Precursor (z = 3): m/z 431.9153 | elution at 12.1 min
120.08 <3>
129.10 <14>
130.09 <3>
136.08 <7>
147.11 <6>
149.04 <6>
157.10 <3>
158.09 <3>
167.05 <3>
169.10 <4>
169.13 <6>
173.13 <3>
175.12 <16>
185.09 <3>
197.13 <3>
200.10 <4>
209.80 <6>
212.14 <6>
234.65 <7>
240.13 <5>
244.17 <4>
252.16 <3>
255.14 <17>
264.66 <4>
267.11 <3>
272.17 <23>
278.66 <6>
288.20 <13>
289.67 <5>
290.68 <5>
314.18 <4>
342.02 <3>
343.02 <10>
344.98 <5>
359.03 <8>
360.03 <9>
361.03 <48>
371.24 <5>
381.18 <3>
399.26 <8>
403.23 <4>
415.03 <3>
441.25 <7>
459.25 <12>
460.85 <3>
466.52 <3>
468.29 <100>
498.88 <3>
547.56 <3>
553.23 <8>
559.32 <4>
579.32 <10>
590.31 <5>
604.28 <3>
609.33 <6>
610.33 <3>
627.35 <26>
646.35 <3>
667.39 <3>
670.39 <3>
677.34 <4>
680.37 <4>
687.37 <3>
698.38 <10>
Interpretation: KTQTPAAQPVPR - 99%
Modifications: none
Backbone bonds with an ion: 8 of 11
Protein match: Parafibromin (CDC73, Q6P1J9)
Location: 331-342
Taxon: Homo sapiens
Precursor neutral mass: 1292.724 Da
Residues the ladder does not order: K1-T4
Peak annotations: 175.12 -> y1 +R, 272.17 -> y2 +P, 371.24 -> y3 +V, 468.29 -> y4 +P, 234.65 -> y4²⁺, 667.39 -> y6 +AQ, 459.25 -> b4, 278.66 -> b5²⁺ +P, 627.35 -> b6 +A, 314.18 -> b6²⁺, 698.38 -> b7 +A, 158.09 -> y1-NH3, 255.14 -> y2-NH3, 579.32 -> y5-NH3, 212.14 -> b2-H2O, 441.25 -> b4-H2O, 609.33 -> b6-H2O, 680.37 -> b7-H2O, 670.39 -> a7, 169.10 -> PA internal, 169.13 -> PV-CO internal, 197.13 -> PV internal, 200.10 -> AQ internal, 240.13 -> PAA internal

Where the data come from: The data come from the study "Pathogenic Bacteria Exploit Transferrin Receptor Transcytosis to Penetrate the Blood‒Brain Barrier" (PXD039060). The origin of the sample is Homo sapiens. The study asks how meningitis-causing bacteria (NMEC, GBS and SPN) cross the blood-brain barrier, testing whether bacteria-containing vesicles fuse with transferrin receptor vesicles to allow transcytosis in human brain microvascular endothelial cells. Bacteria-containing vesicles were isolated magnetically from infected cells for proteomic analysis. The sample: strain: HBMEC (human brain microvascular endothelial cells). Enzymatic digestion was performed using trypsin. Which instrument and fragmentation? Q Exactive HF and HCD.